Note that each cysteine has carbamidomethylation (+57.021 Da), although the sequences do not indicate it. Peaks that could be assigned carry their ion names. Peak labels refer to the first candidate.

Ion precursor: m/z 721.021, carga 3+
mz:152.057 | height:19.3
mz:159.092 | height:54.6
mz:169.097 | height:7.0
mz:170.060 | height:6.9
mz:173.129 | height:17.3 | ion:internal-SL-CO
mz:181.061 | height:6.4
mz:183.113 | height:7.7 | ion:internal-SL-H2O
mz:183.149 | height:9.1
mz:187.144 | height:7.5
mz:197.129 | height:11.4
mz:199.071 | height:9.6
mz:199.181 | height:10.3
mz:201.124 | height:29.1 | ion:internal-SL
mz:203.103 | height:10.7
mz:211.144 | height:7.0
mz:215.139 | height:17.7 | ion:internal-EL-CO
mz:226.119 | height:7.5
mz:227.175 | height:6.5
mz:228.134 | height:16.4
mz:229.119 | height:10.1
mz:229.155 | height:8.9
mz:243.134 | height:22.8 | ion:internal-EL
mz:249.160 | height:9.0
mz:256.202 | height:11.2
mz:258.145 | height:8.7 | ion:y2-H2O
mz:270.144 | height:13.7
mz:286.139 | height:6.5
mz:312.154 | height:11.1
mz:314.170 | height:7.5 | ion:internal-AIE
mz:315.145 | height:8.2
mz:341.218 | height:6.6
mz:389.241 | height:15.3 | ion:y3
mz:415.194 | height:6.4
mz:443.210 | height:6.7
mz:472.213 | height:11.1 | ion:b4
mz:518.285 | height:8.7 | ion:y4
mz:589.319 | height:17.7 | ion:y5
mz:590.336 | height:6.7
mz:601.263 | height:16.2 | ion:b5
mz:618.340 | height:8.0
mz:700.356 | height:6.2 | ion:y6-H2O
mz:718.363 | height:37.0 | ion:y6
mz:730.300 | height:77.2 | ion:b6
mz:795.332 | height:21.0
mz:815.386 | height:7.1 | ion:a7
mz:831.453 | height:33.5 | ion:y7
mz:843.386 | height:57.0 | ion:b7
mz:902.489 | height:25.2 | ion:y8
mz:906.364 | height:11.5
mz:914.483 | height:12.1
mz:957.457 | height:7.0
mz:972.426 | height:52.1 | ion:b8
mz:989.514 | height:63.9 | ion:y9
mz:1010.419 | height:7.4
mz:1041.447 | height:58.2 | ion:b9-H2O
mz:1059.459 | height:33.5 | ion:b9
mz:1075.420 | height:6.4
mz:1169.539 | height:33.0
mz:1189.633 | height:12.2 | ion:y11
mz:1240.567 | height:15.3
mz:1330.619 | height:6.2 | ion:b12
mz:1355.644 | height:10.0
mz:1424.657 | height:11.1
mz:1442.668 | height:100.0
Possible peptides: {"RAEDQ(deam)ELESLSAIEAELEK": 0.98}
Bonds covered: 13 of 18
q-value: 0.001
Taxon: Mus musculus

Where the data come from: The origin of the sample is Mus musculus. Conditions of this sample: strain: NOD; material: pancreatic islets. Proteins were proteolysed with trypsin. Acquisition was done on timsTOF. Fragment m/z values are singly charged equivalents where a charge could be assigned, and as recorded otherwise.